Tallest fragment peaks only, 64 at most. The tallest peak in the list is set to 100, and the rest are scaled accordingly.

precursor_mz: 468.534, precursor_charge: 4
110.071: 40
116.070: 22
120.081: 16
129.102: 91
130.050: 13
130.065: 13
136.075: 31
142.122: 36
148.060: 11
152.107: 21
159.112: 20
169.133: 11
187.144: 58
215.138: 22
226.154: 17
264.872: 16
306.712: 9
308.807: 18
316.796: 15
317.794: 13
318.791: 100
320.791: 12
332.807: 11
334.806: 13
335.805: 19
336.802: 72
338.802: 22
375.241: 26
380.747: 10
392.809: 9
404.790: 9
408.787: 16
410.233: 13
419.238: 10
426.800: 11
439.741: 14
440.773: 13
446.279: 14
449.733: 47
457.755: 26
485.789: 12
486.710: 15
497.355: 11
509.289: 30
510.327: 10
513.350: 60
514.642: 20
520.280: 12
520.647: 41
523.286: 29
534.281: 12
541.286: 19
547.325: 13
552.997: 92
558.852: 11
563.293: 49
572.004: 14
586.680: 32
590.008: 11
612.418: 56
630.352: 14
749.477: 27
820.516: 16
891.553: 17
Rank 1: LTPRWTPKAAHVLRKP, probability 0.99
Formula: C87H143N27O19
Bonds covered: 11 of 15
Source protein: Protein FAM234A (FAM234A, Q9H0X4)
Residues whose order the peaks leave open: R4-T6, L13-K15
Annotation:
y14+++	552.997
y4+	513.350
a2+	187.144
y5+	612.418
y13+++	520.647
imm. H	110.071
y15+++	586.680
y6+	749.477
y6++	375.241
y1+	116.070
b2+	215.138
internal-TPRW	541.286
y8+	891.553
y2-H2O+	226.154
y7+	820.516
y8++	446.279
b11++	630.352
y10++	558.852
internal-VLRK	497.355
y9++	510.327
y5++	306.712

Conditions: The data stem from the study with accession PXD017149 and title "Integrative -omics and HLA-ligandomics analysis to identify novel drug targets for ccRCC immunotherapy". The sample material stems from Homo sapiens. Sample details: material: tumor tissue; clinical group: clear cell renal cell carcinoma; extract: HLA class II peptides (Tü39 and L243 immunoprecipitation). The experiment did not involve protease digestion of the sample. Instrument: LTQ Orbitrap, HCD.